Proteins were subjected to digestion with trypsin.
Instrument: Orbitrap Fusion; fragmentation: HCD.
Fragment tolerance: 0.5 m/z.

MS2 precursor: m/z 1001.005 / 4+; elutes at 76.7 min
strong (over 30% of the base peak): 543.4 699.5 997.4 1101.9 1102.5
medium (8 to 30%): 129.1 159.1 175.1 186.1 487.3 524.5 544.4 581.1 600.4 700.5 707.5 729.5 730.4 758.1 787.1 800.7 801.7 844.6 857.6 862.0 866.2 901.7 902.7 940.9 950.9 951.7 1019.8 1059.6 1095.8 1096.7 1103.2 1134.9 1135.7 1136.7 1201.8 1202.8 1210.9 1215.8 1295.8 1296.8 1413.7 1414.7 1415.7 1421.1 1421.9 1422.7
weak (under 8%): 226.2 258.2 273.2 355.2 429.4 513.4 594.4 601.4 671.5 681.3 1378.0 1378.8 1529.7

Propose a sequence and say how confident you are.
VSGKDLVPNHLSYYLYNHVAMWPEQSDKWPTAVR
Assignment confidence: 0.99

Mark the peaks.
159.1 (Imm-W), 175.1 (y1), 226.2 (b3-H2O), 355.2 (b4-NH3), 487.3 (b5), 524.5 (b10^2+), 543.4 (y5), 544.4 (y5 isotope), 581.1 (b11^2+), 594.4 (y10^2+), 600.4 (b6), 601.4 (b6 isotope), 671.5 (a7), 681.3 (b7-H2O), 699.5 (b7), 700.5 (b7 isotope), 707.5 (y12^2+), 729.5 (y6), 730.4 (y6 isotope), 758.1 (b20^3+), 800.7 (y13^2+), 857.6 (y7), 866.2 (y14^2+), 901.7 (y15^2+), 1019.8 (y17^2+), 1059.6 (y9), 1101.9 (y27^3+), 1134.9 (y28^3+), 1201.8 (b21^2+), 1210.9 (y30^3+), 1378.0 (y22^2+), 1413.7 (y12), 1414.7 (y12 isotope), 1421.1 (y23^2+)

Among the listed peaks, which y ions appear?
y1, y5, y6, y7, y9, y10, y12, y13, y14, y15, y17, y22, y23, y27, y28 and y30.

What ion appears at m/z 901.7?
That peak, m/z 901.7, is y15^2+: the last 15 residues (AMWPEQSDKWPTAVR), charge 2+.

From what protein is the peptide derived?
Leucine--tRNA ligase, cytoplasmic (LARS1, Q9P2J5), residues 672 to 705.

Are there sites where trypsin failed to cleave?
2: after K4 and K28.